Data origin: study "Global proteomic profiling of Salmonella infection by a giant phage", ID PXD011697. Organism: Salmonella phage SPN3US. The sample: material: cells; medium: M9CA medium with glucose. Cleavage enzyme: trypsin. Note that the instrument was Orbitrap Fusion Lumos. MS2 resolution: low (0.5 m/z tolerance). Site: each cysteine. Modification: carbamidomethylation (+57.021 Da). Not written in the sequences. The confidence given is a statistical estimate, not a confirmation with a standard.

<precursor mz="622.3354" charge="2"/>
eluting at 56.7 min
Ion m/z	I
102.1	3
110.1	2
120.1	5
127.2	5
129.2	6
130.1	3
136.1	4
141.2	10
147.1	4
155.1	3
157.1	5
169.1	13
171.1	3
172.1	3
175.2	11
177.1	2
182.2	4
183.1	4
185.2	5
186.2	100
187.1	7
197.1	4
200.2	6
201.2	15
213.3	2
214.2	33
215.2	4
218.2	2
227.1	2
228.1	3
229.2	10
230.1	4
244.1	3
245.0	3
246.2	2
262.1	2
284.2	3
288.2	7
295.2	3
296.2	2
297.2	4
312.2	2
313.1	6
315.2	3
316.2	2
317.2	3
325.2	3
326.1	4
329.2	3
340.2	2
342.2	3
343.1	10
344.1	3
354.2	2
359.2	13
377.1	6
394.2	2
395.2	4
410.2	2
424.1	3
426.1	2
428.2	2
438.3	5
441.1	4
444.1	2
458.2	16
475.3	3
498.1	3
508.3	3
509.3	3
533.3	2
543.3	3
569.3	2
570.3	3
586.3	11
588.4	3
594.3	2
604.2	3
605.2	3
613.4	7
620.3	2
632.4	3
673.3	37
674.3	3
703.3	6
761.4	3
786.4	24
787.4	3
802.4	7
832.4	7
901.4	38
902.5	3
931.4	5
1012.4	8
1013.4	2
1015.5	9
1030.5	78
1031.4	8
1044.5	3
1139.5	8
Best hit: NVEDLSQVALR
Estimated probability: 0.99
Other contenders: none found
PTMs: none | Calculated mass: 1242.6568 Da | Error: -0.5 ppm | Share of listed intensity explained: 58% | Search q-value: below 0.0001 | Precursor neutral mass: 1242.656 Da | Residues whose order the peaks leave open: N1-V2, Q7-V8
Fragment annotation: {"157.1": "y1-H2O", "175.2": "y1", "186.2": "a2", "197.1": "b2-NH3", "214.2": "b2", "288.2": "y2", "315.2": "a3", "325.2": "b3-H2O", "326.1": "b3-NH3", "342.2": "y3-NH3", "343.1": "b3", "359.2": "y3", "441.1": "b4-NH3", "458.2": "y4 or b4", "569.3": "y5-NH3", "586.3": "y5", "673.3": "y6", "674.3": "y6 iso1", "786.4": "y7", "787.4": "y7 iso1", "901.4": "y8", "902.5": "y8 iso1", "1030.5": "y9", "1031.4": "y9 iso1"}